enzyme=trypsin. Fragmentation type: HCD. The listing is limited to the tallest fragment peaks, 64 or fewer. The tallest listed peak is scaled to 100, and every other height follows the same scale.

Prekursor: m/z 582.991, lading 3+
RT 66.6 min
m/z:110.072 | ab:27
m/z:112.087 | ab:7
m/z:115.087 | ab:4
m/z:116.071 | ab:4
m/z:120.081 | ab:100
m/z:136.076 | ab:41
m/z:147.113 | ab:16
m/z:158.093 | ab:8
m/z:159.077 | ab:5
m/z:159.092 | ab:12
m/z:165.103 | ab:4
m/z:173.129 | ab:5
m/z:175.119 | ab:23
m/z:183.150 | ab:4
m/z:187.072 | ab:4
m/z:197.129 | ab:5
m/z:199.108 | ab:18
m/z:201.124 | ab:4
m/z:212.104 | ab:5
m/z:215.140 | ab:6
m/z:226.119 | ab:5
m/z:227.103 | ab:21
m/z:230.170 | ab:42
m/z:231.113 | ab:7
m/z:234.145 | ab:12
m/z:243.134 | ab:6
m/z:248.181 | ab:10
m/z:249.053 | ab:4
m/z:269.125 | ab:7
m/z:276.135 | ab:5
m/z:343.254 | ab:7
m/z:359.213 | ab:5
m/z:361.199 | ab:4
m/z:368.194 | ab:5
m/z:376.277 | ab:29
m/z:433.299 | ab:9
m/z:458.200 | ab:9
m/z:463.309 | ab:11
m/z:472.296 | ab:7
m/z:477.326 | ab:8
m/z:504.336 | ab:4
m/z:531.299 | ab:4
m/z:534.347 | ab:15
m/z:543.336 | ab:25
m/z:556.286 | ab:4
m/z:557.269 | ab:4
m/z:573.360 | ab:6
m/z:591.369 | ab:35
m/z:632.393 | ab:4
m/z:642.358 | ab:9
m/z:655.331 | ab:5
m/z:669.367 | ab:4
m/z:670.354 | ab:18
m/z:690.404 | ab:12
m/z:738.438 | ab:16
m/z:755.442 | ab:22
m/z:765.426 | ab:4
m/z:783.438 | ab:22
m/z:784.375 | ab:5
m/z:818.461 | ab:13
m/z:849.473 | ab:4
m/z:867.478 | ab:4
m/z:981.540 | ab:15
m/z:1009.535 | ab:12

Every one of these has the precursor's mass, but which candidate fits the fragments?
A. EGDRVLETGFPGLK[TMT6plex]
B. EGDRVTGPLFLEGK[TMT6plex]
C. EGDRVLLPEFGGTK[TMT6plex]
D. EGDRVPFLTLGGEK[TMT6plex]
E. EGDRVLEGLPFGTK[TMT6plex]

C, sequence EGDRVLLPEFGGTK[TMT6plex]. The counts of b and y ions that match are 5 for A, 5 for B, 12 for C, 4 for D and 7 for E.

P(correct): 99%
Annotation: imm R-NH3 at 112.087, imm F at 120.081, a2 at 159.077, b2 at 187.072, intact tag at 230.170, y1 at 376.277, b4 at 458.200, y2 at 477.326, y3 at 534.347, b5 at 557.269, y4-H2O at 573.360, y4 at 591.369, a6 at 642.358, b6 at 670.354, y5 at 738.438, a7 at 755.442, b7-H2O at 765.426, b7 at 783.438, y6-H2O at 849.473, y6 at 867.478, a9 at 981.540, b9 at 1009.535